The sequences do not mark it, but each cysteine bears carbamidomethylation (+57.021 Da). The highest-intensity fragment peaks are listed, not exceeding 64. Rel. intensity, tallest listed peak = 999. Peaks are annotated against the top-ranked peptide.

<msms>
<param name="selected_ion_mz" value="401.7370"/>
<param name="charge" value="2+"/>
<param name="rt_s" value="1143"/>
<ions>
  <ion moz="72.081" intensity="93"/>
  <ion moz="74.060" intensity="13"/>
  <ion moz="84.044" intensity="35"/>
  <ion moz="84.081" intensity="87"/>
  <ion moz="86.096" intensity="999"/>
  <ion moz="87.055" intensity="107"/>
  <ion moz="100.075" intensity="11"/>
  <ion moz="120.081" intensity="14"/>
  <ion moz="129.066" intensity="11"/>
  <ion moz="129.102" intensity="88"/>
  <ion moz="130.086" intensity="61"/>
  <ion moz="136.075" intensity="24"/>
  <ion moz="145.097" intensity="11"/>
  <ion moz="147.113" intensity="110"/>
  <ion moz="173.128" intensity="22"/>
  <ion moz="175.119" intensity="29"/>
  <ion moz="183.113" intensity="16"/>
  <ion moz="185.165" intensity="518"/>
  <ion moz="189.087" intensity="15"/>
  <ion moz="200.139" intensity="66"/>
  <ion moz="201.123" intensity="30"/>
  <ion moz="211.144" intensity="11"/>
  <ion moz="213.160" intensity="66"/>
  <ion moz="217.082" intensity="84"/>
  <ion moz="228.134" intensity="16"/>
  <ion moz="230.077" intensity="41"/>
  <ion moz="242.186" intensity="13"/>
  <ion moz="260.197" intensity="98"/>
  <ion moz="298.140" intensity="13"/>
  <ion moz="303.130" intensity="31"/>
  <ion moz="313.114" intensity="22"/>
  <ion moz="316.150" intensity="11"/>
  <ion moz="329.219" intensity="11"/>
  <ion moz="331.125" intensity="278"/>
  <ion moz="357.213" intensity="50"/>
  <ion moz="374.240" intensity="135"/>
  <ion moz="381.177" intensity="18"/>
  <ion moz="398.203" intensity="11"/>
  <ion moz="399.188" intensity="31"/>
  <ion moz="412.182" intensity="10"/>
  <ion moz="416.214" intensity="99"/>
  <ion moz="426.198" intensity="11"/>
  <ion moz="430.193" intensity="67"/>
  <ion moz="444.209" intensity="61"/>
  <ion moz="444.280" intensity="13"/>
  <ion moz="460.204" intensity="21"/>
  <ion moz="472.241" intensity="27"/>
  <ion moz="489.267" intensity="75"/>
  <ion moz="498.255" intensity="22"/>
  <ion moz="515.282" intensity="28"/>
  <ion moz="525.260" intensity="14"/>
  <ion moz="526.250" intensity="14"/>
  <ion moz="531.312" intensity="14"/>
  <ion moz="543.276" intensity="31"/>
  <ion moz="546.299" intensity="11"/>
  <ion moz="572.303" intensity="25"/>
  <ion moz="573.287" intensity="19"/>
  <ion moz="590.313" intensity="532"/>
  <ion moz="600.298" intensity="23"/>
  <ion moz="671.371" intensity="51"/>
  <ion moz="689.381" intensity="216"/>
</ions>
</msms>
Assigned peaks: 147.113 y1 +K | 260.197 y2 +I | 374.240 y3 +N | 489.267 y4 +D | 590.313 y5 +T | 689.381 y6 +V | 213.160 b2 +IV | 543.276 b5 +TDN | 129.102 y1-H2O | 130.086 y1-NH3 | 242.186 y2-H2O | 357.213 y3-NH3 | 472.241 y4-NH3 | 572.303 y5-H2O | 573.287 y5-NH3 | 671.371 y6-H2O | 526.250 b5-NH3 | 185.165 a2 | 515.282 a5 | 173.128 VT-CO internal | 183.113 VT-H2O internal | 189.087 TD-CO internal | 200.139 NI-CO internal | 201.123 VT internal | 217.082 TD internal | 228.134 NI internal | 230.077 DN internal | 298.140 VTD-H2O internal | 313.114 TDN-H2O internal | 316.150 VTD internal | 331.125 TDN internal | 430.193 VTDN internal | 444.209 TDNI internal | 72.081 Imm-V | 74.060 Imm-T | 84.081 Imm-K-NH3 | 86.096 Imm-L/I | 87.055 Imm-N
Peptide call: IVTDNIK - high
Mods: none
Molecular formula: C35H63N9O12
Calculated monoisotopic mass: 801.4596 Da
Precursor mass error: -0.2 ppm
Intensity explained: 90%
Protein's organism: Pisum sativum
Stretches of unproven order: none

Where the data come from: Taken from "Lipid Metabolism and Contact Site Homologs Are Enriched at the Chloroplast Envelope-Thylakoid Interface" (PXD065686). The sample under study is from Lathyrus oleraceus. The sample: material: chloroplast membrane fraction; extract: sucrose gradient membrane fraction, in-gel tryptic digest. Proteolysis was carried out with trypsin. Source instrument: Orbitrap Eclipse.